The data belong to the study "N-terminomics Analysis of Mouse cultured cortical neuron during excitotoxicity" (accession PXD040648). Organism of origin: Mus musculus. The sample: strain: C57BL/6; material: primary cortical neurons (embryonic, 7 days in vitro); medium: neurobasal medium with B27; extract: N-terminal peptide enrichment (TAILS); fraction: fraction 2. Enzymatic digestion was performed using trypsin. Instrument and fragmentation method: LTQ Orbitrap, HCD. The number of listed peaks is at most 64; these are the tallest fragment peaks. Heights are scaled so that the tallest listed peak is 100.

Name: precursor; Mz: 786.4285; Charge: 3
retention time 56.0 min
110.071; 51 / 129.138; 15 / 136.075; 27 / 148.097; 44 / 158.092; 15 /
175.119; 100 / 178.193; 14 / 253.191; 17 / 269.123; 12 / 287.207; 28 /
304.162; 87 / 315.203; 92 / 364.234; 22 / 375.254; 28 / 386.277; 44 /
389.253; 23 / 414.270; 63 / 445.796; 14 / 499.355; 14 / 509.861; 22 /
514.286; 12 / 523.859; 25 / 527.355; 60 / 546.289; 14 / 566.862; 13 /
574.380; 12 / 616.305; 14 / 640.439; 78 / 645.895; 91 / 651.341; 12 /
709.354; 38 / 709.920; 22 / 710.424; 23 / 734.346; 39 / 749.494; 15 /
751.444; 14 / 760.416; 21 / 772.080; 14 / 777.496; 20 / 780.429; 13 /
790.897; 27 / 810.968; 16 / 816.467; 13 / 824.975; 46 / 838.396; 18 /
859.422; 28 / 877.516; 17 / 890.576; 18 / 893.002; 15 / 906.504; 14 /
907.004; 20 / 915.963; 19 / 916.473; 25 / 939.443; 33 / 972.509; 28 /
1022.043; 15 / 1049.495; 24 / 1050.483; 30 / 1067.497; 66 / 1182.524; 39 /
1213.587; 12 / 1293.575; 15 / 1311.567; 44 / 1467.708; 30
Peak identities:
175.119 y1
304.162 y2
546.289 y4
709.354 y5
838.396 y6
939.443 y7
1067.497 y8
1182.524 y9
1311.567 y10
1467.708 y11
734.346 y11^2+
790.897 y12^2+
859.422 y13^2+
915.963 y14^2+
972.509 y15^2+
1022.043 y16^2+
315.203 b3
414.270 b4
527.355 b5
640.439 b6
777.496 b7
389.253 b7^2+
890.576 b8
445.796 b8^2+
523.859 b9^2+
645.895 b11^2+
709.920 b12^2+
824.975 b14^2+
906.504 b15^2+
158.092 y1-NH3
1049.495 y8-H2O
1050.483 y8-NH3
1293.575 y10-H2O
751.444 b13-H2O^2+
816.467 b14-NH3^2+
287.207 a3
386.277 a4
780.429 precursor-H2O^3+
364.234 int ILH
514.286 int LK(+28.03)ED
110.071 Imm-H
136.075 Imm-Y
710.424 b12^2+ iso1
907.004 b15^2+ iso1
Suggested sequence: GTK(+28.03)VILHLK(+28.03)EDQTEYLEER
Conf.: high, 85%
Next best: n/a
Modified residues: dimethylation on K3 and dimethylation on K9 | Chemical formula: C105H173N27O34 | Mass error: -0.1 ppm | Intensity explained: 81% | Bonds covered: 15 of 18 | Neutral mass: 2356.264 Da | Order taken from the database: G1-K3, L16-E17